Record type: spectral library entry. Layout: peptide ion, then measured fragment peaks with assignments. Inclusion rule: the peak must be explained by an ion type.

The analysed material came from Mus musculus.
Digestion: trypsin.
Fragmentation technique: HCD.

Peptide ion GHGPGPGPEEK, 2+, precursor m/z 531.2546
[147.113,114] = y1
[167.093,171] = a2
[195.088,841] = b2
[234.098,26] = b3-H2O
[252.109,254] = b3
[258.146,121] = y2-H2O
[276.155,107] = y2
[393.679,29] = b9^2
[406.183,38] = b5
[502.250,27] = y4
[502.742,134] = y10^2
[522.251,96] = precursor-H2O^2
[656.324,167] = y6
[713.351,122] = y7
[786.351,79] = b9
[810.399,410] = y8
[849.408,35] = y9-H2O
[867.420,1000] = y9
[915.394,88] = b10
Match probability: 99%

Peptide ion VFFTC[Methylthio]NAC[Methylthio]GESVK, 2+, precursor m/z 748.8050
[219.149,1000] = a2
[247.144,778] = b2
[519.277,142] = y5
[668.274,292] = y6
[739.311,182] = y7
[853.354,329] = y8
[1002.351,608] = y9
[1103.398,753] = y10
[1250.468,689] = y11
Match probability: 99%

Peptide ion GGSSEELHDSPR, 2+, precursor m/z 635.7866
[175.119,81] = y1
[202.082,90] = b3
[253.093,80] = int HD
[271.103,108] = b4-H2O
[272.172,185] = y2
[359.204,617] = y3
[400.147,90] = b5-H2O
[427.211,89] = y7^2
[474.230,508] = y4
[491.733,93] = y8^2
[529.190,96] = b6-H2O
[535.249,282] = y9^2
[547.198,84] = b6
[578.765,286] = y10^2
[607.277,131] = y11^2
[611.289,1000] = y5
[626.781,470] = precursor-H2O^2
[642.274,66] = b7-H2O
[660.283,83] = b7
[724.374,580] = y6
[769.347,95] = a8
[797.342,209] = b8
[853.416,520] = y7
[912.369,273] = b9
[982.459,276] = y8
[999.399,88] = b10
[1069.490,163] = y9
Match probability: 99%

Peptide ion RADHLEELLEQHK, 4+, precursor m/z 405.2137
[129.102,276] = y1-H2O
[130.086,116] = y1-NH3
[147.113,192] = y1
[215.139,69] = int LE-CO
[240.619,81] = b4^2
[243.134,55] = int LE
[266.161,62] = y2-H2O
[284.171,127] = y2
[297.161,72] = b5^2
[343.172,116] = b3
[361.682,323] = b6^2
[395.168,53] = int EQH
[395.202,72] = y3-NH3
[417.198,55] = b7-H2O^2
[426.203,1000] = b7^2
[480.230,251] = b4
[482.745,226] = b8^2
[523.261,160] = y4-H2O
[541.272,224] = y4
[654.357,90] = y5
[851.400,131] = b7
Match probability: 99%